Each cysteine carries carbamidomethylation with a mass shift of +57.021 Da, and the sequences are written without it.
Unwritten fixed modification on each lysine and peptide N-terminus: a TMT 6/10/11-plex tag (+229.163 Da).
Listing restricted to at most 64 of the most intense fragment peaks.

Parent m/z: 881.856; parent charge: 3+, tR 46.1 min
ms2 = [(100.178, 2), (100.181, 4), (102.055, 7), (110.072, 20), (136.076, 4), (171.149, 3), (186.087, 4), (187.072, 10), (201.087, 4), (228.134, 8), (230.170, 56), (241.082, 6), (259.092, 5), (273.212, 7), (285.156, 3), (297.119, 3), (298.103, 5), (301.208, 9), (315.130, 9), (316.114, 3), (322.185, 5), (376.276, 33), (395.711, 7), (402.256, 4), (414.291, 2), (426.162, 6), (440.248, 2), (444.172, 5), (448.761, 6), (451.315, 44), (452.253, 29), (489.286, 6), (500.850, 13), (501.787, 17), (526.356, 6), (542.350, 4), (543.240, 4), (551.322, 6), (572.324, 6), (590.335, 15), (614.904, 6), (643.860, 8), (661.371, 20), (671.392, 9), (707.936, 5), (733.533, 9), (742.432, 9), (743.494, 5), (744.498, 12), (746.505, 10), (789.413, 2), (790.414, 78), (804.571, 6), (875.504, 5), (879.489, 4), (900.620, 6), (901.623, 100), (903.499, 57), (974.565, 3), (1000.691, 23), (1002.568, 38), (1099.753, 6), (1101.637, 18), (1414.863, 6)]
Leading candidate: ATSTAELVVQGEEVVPAKK (very high)
Formula: C109[13C]12H206N25[15N]3O36 | Monoisotopic mass: 2642.5463 Da | Species: Mus musculus | Precursor neutral mass: 2642.546 Da
Peak identities: 102.055 [imm. E] | 186.087 [internal-QG] | 187.072 [internal-GE] | 201.087 [internal-AE] | 228.134 [internal-VQ] | 230.170 [intact tag] | 241.082 [internal-EE-H2O] | 259.092 [internal-EE] | 273.212 [a1] | 285.156 [internal-VQG] | 297.119 [internal-QGE-H2O] | 298.103 [internal-GEE-H2O] | 301.208 [b1] | 315.130 [internal-QGE] | 316.114 [internal-GEE] | 376.276 [y1] | 402.256 [b2] | 444.172 [internal-QGEE] | 451.315 [y4 2+] | 489.286 [b3] | 500.850 [y5 2+] | 526.356 [internal-PAK] | 572.324 [b4-H2O] | 590.335 [b4] | 614.904 [y7 2+] | 661.371 [b5] | 707.936 [y9 2+] | 733.533 [y2] | 790.414 [b6] | 804.571 [y3] | 875.504 [a7] | 901.623 [y4] | 903.499 [b7] | 1000.691 [y5] | 1002.568 [b8] | 1099.753 [y6] | 1101.637 [b9] | 1414.863 [y9]

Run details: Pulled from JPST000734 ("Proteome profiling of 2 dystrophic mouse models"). Taxonomy: Mus musculus. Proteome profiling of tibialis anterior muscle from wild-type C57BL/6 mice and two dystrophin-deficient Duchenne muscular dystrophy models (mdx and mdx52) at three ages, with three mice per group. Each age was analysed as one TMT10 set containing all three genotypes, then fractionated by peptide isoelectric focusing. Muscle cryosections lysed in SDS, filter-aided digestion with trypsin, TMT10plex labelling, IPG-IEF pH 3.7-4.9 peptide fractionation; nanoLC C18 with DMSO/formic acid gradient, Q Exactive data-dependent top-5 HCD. Sample conditions: strain: C57BL/6 background; material: tibialis anterior muscle; health: mixed: healthy and Duchenne muscular dystrophy models; multiplexed genotypes: wild type, mdx, mdx52 (3 mice each); fraction: IEF fraction 66. Protease for the digest: trypsin. The instrument in this experiment was Q Exactive; ions were fragmented by HCD.